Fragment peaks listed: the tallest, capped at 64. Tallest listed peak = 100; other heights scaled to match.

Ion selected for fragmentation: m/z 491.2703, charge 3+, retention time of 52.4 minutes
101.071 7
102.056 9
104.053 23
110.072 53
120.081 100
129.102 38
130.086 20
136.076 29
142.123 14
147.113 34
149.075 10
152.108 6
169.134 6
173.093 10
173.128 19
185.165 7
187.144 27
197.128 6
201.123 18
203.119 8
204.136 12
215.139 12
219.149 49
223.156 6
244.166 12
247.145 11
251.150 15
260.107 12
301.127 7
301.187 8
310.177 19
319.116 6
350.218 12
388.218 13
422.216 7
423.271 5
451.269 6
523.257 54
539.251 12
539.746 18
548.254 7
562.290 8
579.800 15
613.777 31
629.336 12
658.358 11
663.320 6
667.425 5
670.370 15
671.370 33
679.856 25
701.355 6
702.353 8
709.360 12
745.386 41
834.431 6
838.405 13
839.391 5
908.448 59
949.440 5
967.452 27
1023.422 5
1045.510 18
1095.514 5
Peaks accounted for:
y1	147.113
y2	244.166
y3	301.187
y4	388.218
y7	658.358
y8	745.386
y9	908.448
y10	1045.510
y10(2+)	523.257
y11(2+)	579.800
y12(2+)	629.336
y13(2+)	679.856
b2	215.139
y1-H2O	129.102
y1-NH3	130.086
b2-H2O	197.128
a2	187.144
int TV-CO	173.128
int TV	201.123
int LH-CO	223.156
int LH	251.150
int HY	301.127
int VLH	350.218
int TVLH	451.269
imm. H	110.072
imm. Y	136.076
Assignment: LTVLHYSGNVSGPK
How sure: 99%
Explained intensity: 51% | Cleavages seen: 11 of 13 | Source protein: 480-kDa ankyrinG (Ank3, W6PPR4) | Organism: Mus musculus | Observed mass: 1470.789 Da
Probable second peptide in the scan: FVMQEEFSRDGK, 3+, precursor 491.57. Ions: y2 204.136, b2 247.145, y6 709.360, y7 838.405, y8 967.452, y9 1095.514

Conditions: Source organism: Mus musculus. The proteins underwent trypsin digestion. Instrument used: Q Exactive HF. Fragmentation used: HCD.